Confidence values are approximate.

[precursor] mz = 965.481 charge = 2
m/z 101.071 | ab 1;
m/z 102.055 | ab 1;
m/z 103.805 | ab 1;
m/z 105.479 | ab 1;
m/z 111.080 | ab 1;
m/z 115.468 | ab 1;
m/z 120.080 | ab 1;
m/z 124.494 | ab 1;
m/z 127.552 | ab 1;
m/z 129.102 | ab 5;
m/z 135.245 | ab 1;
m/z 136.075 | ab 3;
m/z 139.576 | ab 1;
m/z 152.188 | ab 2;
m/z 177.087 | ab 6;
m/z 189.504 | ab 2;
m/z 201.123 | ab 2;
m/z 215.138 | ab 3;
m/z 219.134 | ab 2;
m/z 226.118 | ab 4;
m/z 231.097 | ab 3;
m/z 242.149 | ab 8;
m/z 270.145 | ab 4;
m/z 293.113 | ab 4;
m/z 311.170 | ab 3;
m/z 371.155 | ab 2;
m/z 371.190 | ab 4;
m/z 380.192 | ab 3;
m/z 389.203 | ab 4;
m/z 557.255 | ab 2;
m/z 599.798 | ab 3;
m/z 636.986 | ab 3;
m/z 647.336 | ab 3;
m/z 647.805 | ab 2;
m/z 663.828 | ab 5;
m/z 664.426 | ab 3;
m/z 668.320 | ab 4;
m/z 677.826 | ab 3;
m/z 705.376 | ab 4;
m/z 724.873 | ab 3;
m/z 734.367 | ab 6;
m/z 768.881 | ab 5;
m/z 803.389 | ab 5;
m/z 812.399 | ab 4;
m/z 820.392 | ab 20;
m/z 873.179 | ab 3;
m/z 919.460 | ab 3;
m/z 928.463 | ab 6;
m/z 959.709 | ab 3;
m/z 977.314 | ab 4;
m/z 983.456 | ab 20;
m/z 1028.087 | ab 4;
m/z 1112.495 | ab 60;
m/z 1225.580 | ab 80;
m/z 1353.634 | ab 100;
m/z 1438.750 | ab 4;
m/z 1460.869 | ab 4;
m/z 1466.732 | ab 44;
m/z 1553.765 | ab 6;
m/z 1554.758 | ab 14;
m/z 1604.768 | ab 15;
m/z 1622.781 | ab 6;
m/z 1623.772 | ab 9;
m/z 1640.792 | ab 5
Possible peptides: {"TNGDRYIYEIQLSSITG": 0.99}
PTMs: none
Elemental formula: C84H132N22O30
Monoisotopic mass: 1928.9480 Da
Matched intensity: 74%
Bond coverage: 9 of 16
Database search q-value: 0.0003
Protein match: Cation-independent mannose-6-phosphate receptor (IGF2R, P08169)
Location: 2175-2191
Species: Bos taurus
Precursor neutral mass: 1928.947 Da
Order taken from the database: T1-I7, T16-G17
Fragment annotation:
177.087 y(2)
705.376 y(7)
820.392 b(7)
983.456 b(8)
1112.495 b(9)
1225.580 b(10)
1353.634 b(11)
1466.732 b(12)
1553.765 b(13)
1640.792 b(14)
668.320 b(11)-H2O++
1622.781 b(14)-H2O
1623.772 b(14)-NH3
919.460 b(16)-NH3++
201.123 int LS
215.138 int IT
242.149 int IQ
293.113 int YE
371.190 int EIQ
389.203 int SSIT
101.071 Q immonium
102.055 E immonium
136.075 Y immonium

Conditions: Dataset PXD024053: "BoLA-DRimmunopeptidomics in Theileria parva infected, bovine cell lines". Derived from Bos taurus. Measurement was carried out with no protease digestion.